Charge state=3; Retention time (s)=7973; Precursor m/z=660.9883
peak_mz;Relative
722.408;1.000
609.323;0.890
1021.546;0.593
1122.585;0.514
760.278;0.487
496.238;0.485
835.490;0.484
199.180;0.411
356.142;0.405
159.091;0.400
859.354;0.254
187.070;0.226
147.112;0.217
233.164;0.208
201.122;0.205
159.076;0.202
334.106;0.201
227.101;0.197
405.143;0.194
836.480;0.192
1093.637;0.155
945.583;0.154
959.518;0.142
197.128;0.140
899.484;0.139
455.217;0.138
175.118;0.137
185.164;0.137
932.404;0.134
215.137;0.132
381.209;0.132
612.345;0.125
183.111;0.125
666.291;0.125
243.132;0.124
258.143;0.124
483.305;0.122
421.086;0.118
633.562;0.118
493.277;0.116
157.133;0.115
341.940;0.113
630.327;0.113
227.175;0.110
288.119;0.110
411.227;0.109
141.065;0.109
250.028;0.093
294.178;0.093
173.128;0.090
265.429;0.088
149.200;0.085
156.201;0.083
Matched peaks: 147.112 (y1), 159.076 (a2), 173.128 (int VT-CO), 183.111 (int VT-H2O), 187.070 (b2), 199.180 (int LL-CO), 201.122 (int VT), 215.137 (int EL-CO), 227.101 (int PE), 227.175 (int LL), 243.132 (int EL), 258.143 (int VTG), 288.119 (int TGE), 294.178 (y2), 334.106 (b3), 356.142 (int PEE), 381.209 (y3), 405.143 (b4), 496.238 (y4), 609.323 (y5), 722.408 (y6), 760.278 (b7), 835.490 (y7), 859.354 (b8), 1021.546 (y9), 1122.585 (y10)
Top candidate: GEM[+15.9949]APEEVTGELLLDSFK
Estimated probability: 0.99
Elemental formula: C86H137N19O32S
Theoretical neutral mass: 1979.9398 Da
Bonds covered: 13 of 17
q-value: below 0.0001
Residues whose order the peaks leave open: G1-E2, P5-E7, G10-E11

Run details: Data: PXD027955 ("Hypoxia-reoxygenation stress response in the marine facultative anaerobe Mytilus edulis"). Sample: Mytilus edulis. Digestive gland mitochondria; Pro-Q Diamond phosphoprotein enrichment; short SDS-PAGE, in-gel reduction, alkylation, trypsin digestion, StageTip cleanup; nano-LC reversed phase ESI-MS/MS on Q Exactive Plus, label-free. Conditions of this sample: material: digestive gland mitochondria; extract: phosphoprotein enrichment; treatment: hypoxia-reoxygenation (10 min anoxia, 15 min reoxygenation). Digest: trypsin.